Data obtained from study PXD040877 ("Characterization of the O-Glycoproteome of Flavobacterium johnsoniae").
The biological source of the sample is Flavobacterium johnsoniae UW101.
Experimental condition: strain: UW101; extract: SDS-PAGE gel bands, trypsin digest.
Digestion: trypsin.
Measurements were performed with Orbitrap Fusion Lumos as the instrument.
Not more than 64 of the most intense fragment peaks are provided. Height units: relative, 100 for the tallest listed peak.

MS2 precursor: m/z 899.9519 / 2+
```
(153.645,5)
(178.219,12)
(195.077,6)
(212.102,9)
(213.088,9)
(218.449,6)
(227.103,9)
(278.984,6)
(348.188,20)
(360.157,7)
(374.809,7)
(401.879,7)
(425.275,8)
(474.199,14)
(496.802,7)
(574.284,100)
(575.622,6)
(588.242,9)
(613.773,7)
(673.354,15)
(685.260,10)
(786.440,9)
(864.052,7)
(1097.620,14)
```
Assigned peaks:
  348.19 y_3
  574.28 y_5
  673.35 y_6
  786.44 y_7
  1097.62 y_10
  212.10 b_2
  474.20 b_4
  588.24 b_5
  195.08 b_2-NH3
  685.26 b_6-NH3
  213.09 PD internal
  227.10 PE internal
  360.16 PDF internal
  425.28 PTIL internal
ID: NPDFNNPTILVPESNK (prob. 99%)
Calculated monoisotopic mass: 1797.8897 Da | Precursor error: -0.3 ppm | Intensity explained: 77% | Bonds covered: 8 of 15 | Organism: Flavobacterium johnsoniae | Measured neutral mass: 1797.889 Da